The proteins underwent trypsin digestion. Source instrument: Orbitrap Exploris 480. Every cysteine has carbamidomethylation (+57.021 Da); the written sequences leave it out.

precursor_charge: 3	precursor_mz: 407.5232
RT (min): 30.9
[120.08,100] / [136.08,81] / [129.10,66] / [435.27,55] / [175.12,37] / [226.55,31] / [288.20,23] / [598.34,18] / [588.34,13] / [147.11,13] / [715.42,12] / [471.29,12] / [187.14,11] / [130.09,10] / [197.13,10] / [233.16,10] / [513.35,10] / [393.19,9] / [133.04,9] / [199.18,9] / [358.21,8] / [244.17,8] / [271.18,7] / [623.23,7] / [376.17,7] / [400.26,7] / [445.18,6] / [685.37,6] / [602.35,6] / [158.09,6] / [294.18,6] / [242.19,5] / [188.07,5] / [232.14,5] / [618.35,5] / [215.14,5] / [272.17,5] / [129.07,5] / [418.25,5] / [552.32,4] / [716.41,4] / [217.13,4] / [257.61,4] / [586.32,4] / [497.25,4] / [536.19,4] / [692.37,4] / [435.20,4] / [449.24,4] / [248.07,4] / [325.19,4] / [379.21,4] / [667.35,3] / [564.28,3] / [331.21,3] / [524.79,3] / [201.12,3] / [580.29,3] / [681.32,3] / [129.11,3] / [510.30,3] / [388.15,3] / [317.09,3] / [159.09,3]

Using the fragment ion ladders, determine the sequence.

Precursor neutral mass is 1219.548 Da (m/z 407.5232, charge state 3+).

In the y series, reading runs from the C-terminus and begins at water plus a proton (19.018):
y1 175.12: +156.10 = R
y2 288.20: +113.08 = L/I
y3 435.27: +147.07 = F
y4 598.34: +163.07 = Y
y5 685.37: +87.03 = S
Last y ion to MH+: 535.19 = a stretch that the mass alone does not identify

b series, reading in from the N-terminus, initial value a proton (1.007):
b? 376.17: +375.16 = a stretch that the mass alone does not identify
b? 536.19: +160.02 = C(+57.02)
b? 623.23: +87.04 = S

These singly charged ions give only part of the sequence: [375.16 Da]CSYFLR. Each L may be isoleucine.

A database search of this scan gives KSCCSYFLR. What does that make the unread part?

375.16: KSC[Carbamidomethyl], 375.158 by calculation
Calculated mass 1219.548 Da; observed 1219.548 Da.

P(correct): 99%
Peak assignments: 120.08 is imm. F; 129.11 is imm. R; 133.04 is imm. C(cam); 136.08 is imm. Y; 158.09 is y1-NH3; 175.12 is y1; 248.07 is int. SC; 271.18 is y2-NH3; 288.20 is y2; 376.17 is b3; 418.25 is y3-NH3; 435.27 is y3; 536.19 is b4; 598.34 is y4; 623.23 is b5; 667.35 is y5-H2O; 685.37 is y5